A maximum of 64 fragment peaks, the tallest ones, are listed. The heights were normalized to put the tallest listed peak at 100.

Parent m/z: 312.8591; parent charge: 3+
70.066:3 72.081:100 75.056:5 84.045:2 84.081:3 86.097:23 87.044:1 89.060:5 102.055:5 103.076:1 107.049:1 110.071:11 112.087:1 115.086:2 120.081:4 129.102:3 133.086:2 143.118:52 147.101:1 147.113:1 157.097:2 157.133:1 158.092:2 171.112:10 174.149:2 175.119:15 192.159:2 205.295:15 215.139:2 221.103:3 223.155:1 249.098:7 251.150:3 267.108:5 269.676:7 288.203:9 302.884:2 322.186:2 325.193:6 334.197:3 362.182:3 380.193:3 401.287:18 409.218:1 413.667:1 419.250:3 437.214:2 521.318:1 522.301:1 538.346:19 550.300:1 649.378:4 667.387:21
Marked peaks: 175.119 [y1], 288.203 [y2], 401.287 [y3], 538.346 [y4], 269.676 [y4(2+)], 667.387 [y5], 334.197 [y5(2+)], 419.250 [y7(2+)], 157.097 [b2], 158.092 [y1-17], 521.318 [y4-17], 129.102 [a2], 143.118 [int(GI-28)], 171.112 [int(GI)], 223.155 [int(HL-28)], 249.098 [int(EH-18)], 251.150 [int(HL)], 267.108 [int(EH)], 362.182 [int(IEH-18)], 380.193 [int(IEH)], 437.214 [int(GIEH)], 72.081 [immonium V], 84.045 [immonium E-18], 86.097 [immonium L/I], 102.055 [immonium E], 110.071 [immonium H], 112.087 [immonium R-17]
Call: VGIEHLLR
Confidence: 99%
Other possibilities: none found
Mods: none
Formula: C42H73N13O11
Theoretical neutral mass: 935.5553 Da
Backbone bonds with an ion: 7 of 7
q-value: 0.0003
Protein match: Collagen alpha-3(VI) chain (Col6a3, E9PWQ3)
Protein positions: 1718-1725
Precursor neutral mass: 935.555 Da

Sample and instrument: Sample source (organism): Mus musculus. Sample conditions: genotype: wild type; treatment: IgG control pull-down. Digestion of the proteins employed trypsin. Spectra were recorded on Q Exactive using HCD fragmentation.